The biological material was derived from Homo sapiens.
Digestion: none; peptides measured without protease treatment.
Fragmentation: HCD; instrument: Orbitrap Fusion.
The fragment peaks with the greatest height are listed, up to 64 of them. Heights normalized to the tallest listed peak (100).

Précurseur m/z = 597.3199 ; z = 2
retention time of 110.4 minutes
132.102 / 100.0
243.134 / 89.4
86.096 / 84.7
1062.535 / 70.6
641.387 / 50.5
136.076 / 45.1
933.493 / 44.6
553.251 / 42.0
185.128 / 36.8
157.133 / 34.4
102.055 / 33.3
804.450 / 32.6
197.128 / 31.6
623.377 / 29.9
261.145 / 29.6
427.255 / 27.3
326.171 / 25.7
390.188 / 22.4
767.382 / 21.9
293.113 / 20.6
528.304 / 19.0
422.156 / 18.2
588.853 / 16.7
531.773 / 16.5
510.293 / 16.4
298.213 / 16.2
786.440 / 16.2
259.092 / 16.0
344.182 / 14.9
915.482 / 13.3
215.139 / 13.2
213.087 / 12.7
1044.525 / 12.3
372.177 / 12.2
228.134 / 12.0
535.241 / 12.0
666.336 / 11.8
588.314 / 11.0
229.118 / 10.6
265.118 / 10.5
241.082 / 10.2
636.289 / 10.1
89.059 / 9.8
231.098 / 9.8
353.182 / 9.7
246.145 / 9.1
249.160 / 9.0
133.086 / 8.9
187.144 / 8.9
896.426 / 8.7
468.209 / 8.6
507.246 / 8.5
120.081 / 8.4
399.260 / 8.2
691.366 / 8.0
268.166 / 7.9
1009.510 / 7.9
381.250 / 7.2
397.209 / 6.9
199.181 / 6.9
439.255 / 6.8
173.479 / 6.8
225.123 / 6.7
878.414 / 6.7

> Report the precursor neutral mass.
Multiplying (m/z − 1.00728) by 2 gives a neutral mass of 1192.625 Da.

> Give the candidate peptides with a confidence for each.
#1 ALLETLYEEL [secure, 99%]

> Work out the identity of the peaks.
132.10 -> y(1) +L, 261.15 -> y(2) +E, 390.19 -> y(3) +E, 553.25 -> y(4) +Y, 666.34 -> y(5) +L, 767.38 -> y(6) +T, 896.43 -> y(7) +E, 1009.51 -> y(8) +L, 185.13 -> b(2) +AL, 298.21 -> b(3) +L, 427.26 -> b(4) +E, 528.30 -> b(5) +T, 641.39 -> b(6) +L, 804.45 -> b(7) +Y, 933.49 -> b(8) +E, 1062.54 -> b(9) +E, 243.13 -> y(2)-H2O, 372.18 -> y(3)-H2O, 535.24 -> y(4)-H2O, 878.41 -> y(7)-H2O, 510.29 -> b(5)-H2O, 623.38 -> b(6)-H2O, 786.44 -> b(7)-H2O, 915.48 -> b(8)-H2O, 1044.53 -> b(9)-H2O, 157.13 -> a(2), 399.26 -> a(4), 588.31 -> precursor-H2O²⁺, 187.14 -> internal TL-CO, 197.13 -> internal TL-H2O, 213.09 -> internal ET-H2O, 215.14 -> internal TL, 231.10 -> internal ET, 241.08 -> internal EE-H2O, 259.09 -> internal EE, 265.12 -> internal YE-CO, 293.11 -> internal YE, 326.17 -> internal LET-H2O, 344.18 -> internal LET, 422.16 -> internal YEE, 507.25 -> internal ETLY, 86.10 -> imm(L/I), 102.06 -> imm(E), 136.08 -> imm(Y)